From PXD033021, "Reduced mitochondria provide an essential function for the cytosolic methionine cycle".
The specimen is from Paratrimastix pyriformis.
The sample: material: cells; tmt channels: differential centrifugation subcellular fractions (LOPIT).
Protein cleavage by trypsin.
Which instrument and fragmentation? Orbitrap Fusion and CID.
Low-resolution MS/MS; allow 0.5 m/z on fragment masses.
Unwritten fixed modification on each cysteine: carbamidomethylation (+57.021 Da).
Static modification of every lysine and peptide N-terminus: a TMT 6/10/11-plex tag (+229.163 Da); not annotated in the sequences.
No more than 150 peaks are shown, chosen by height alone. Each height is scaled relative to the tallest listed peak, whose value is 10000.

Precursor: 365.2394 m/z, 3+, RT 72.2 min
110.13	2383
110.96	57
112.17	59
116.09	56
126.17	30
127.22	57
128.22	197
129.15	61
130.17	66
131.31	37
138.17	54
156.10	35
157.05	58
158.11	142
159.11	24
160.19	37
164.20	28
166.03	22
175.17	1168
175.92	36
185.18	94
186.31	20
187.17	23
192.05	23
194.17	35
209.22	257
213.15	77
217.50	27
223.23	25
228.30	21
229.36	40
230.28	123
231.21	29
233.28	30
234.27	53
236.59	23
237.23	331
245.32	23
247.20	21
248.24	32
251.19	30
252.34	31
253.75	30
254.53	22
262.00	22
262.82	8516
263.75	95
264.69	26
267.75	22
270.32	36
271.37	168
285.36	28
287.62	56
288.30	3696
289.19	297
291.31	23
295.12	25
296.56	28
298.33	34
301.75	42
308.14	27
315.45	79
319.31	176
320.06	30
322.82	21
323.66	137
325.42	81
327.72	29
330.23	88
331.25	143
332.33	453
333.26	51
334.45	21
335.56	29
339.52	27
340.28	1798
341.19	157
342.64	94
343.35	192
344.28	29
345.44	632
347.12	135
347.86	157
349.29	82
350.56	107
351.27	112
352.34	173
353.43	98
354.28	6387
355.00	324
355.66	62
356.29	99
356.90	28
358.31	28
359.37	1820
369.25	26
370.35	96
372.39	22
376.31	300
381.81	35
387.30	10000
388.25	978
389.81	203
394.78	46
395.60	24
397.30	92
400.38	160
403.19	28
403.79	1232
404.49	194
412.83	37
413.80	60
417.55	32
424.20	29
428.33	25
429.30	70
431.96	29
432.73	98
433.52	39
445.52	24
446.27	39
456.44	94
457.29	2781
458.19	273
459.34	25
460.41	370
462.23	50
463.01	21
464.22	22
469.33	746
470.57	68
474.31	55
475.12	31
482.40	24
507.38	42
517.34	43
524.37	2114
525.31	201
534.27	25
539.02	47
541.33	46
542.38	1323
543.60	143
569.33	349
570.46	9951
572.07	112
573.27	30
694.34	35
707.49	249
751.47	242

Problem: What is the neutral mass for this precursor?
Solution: Computed: 1092.696 Da. Method: (m/z − 1.00728) × 3.

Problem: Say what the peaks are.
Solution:
- immonium H, 110.13
- y1, 175.17
- y4^2, 262.82
- y2, 288.30
- b5-H2O^2, 345.44
- b5^2, 354.28
- prec-H2O^3, 359.37
- y7^2, 376.31
- y3, 387.30
- y3 13C, 388.25
- b6^2, 403.79
- b3, 457.29
- b3 13C, 458.19
- b7^2, 460.41
- y4, 524.37
- y4 13C, 525.31
- a4, 542.38
- b4, 570.46
- b5, 707.49
- y7, 751.47

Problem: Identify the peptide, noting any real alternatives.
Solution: IGGLHVLR
Match confidence: high, 99%